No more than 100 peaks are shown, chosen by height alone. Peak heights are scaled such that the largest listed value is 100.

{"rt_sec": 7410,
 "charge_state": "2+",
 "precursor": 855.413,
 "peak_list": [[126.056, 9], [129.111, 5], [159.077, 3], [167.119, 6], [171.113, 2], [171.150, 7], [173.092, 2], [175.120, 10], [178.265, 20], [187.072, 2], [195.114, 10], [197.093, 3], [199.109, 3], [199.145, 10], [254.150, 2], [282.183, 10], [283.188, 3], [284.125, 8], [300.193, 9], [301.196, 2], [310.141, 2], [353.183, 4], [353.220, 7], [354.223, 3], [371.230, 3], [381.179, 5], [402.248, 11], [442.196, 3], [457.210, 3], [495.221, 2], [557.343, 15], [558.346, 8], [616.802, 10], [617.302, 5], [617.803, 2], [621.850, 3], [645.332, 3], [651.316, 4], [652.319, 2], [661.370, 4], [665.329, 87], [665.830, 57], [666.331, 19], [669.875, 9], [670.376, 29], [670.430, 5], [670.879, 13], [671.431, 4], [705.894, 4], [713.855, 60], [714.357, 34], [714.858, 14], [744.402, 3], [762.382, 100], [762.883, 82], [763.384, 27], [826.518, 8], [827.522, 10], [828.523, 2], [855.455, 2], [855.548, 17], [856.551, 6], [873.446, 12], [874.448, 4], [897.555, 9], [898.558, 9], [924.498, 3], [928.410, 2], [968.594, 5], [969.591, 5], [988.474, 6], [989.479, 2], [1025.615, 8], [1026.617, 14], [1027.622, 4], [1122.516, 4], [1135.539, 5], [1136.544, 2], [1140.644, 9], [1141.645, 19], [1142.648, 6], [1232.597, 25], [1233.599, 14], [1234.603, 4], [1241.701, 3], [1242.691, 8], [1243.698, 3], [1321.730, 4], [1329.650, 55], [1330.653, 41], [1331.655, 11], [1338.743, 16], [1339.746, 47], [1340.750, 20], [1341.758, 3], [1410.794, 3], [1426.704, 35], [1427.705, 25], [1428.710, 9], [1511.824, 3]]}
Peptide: DAPPPPFDQ(+0.98)VQDQVR
Conf.: very high, 98%
Mods: deamidation on Q9
Share of listed intensity explained: 64%
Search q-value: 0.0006
Protein: Parvulin-like PPIase (ppiD2, Q2K3R8)
Residues: 227-241
Species: Rhizobium etli
Residues whose order the peaks leave open: D1-A2, Q11-D12, Q13-V14
Identified fragments: y1 (175.120), y3 (402.248), y5 (645.332), y6 (744.402), y7 (873.446), y8 (988.474), y9 (1135.539), y10 (1232.597), y10++ (616.802), y11 (1329.650), y11++ (665.329), y12 (1426.704), y12++ (713.855), y13++ (762.382), b2 (187.072), b3 (284.125), b4 (381.179), a2 (159.077), a4 (353.183), internal PP-CO (167.119), internal PP (195.114), internal PPFD (457.210), internal PPPPFD (651.316), y10++ isotope (617.302), y10++ 2nd isotope (617.803), internal PPPPFD isotope (652.319), y11++ isotope (665.830), y11++ 2nd isotope (666.331), y12++ isotope (714.357), y12++ 2nd isotope (714.858), y13++ isotope (762.883), y13++ 2nd isotope (763.384), y7 isotope (874.448), y8 isotope (989.479), y9 isotope (1136.544), y10 isotope (1233.599), y10 2nd isotope (1234.603), y11 isotope (1330.653), y11 2nd isotope (1331.655), y12 isotope (1427.705), y12 2nd isotope (1428.710)

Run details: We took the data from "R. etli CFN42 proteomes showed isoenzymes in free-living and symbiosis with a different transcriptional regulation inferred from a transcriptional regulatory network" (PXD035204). The sample was sourced from Rhizobium etli CFN 42. Sample details: strain: CFN42; material: bacteroids from root nodules; setting: symbiosis with Phaseolus vulgaris; time: 18 days post-inoculation. enzyme=trypsin. The spectra come from LTQ, and fragmentation was by HCD.